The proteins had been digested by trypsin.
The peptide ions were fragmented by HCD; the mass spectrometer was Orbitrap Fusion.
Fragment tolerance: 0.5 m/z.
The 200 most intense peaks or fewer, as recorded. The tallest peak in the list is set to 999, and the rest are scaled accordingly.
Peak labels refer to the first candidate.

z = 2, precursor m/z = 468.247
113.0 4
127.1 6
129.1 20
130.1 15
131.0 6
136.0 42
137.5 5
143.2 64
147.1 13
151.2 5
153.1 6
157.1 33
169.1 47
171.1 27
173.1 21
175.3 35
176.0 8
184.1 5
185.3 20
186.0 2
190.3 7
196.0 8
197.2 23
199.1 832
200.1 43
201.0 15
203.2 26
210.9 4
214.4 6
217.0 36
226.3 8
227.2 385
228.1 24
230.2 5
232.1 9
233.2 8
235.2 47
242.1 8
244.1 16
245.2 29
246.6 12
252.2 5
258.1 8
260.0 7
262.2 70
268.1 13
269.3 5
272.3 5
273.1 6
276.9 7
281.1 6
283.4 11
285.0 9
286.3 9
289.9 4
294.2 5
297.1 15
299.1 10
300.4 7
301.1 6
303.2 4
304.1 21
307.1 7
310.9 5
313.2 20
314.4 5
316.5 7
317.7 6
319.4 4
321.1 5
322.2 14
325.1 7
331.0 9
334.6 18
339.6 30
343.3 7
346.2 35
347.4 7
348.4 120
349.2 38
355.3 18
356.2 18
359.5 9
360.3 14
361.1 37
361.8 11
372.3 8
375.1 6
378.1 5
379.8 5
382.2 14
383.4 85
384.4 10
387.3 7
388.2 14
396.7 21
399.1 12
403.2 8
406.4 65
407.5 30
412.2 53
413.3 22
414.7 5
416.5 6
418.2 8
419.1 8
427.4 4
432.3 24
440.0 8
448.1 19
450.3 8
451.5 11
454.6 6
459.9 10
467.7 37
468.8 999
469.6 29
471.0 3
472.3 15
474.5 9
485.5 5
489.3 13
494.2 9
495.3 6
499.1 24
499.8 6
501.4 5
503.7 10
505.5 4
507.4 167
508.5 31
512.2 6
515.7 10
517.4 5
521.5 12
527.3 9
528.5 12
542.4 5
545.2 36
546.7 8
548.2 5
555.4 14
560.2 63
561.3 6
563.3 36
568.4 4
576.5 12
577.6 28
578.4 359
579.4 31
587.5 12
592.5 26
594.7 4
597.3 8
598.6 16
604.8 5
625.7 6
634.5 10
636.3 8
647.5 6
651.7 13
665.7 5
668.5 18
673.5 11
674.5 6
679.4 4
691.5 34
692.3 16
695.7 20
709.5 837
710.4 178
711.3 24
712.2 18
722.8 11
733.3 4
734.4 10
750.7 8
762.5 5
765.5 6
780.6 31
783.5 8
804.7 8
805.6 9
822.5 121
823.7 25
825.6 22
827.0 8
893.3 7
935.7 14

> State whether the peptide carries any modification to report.
Modifications to report: none.

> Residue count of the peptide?
It has 9 residues.

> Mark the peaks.
y2 +DK at 262.2; y4 +GS at 406.4; y5 +T at 507.4; y6 +A at 578.4; y7 +M at 709.5; y8 +L at 822.5; b2 +LL at 227.2; a2 at 199.1; y5 isotope at 508.5; y6 isotope at 579.4; y7 isotope at 710.4

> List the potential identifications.
LLMATGSDK
Assignment confidence: 99%

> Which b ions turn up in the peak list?
b2.

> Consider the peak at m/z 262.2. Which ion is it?
The ion y2 accounts for m/z 262.2: the last 2 residues (DK), charge 1+.

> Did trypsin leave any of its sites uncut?
Zero missed sites.

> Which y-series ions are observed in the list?
y2, y4, y5, y6, y7 and y8.